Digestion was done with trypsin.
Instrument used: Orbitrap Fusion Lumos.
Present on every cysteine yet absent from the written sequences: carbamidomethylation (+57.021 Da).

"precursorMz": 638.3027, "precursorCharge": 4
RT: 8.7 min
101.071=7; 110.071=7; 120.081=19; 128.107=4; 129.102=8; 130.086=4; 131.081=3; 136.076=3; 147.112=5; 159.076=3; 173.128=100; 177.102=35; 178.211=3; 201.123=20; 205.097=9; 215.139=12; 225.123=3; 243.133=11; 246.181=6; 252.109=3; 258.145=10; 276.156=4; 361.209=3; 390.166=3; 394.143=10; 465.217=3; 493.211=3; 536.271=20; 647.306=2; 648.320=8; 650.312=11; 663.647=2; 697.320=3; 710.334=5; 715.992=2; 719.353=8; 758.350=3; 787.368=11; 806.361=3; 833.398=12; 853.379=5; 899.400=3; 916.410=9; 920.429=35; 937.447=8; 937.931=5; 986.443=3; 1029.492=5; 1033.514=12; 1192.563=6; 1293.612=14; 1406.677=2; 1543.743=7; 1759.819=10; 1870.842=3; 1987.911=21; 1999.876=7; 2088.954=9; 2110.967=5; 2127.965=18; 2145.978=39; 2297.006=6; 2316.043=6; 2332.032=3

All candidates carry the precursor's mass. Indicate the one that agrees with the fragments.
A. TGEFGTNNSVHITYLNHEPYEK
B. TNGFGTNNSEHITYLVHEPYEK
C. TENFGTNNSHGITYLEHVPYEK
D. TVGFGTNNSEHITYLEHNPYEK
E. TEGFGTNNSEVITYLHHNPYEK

Best fit: D
b and y ions matched in the spectrum: 11 for A, 3 for B, 3 for C, 20 for D and 5 for E.

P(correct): 0.99
Matched peaks:
mz,ion
110.071,immonium H
120.081,immonium F
129.102,y1-H2O
130.086,y1-NH3
131.081,internal-GT-CO
136.076,immonium Y
147.112,y1
159.076,internal-GT
173.128,a2
177.102,internal-GF-CO
201.123,b2
205.097,internal-GF
215.139,internal-IT
225.123,internal-LE-H2O
243.133,internal-LE
252.109,internal-HN
258.145,b3
276.156,y2
390.166,internal-PYE
536.271,y4
647.306,y10^2+
650.312,y5
715.992,y18^3+
787.368,y6
899.400,y7-NH3
916.410,y7
937.447,y15^2+
1029.492,y8
1192.563,y9
1293.612,y10
1406.677,y11
1543.743,y12
1759.819,y14
1987.911,y16
2088.954,y17
2127.965,y18-H2O
2145.978,y18
2332.032,y20-H2O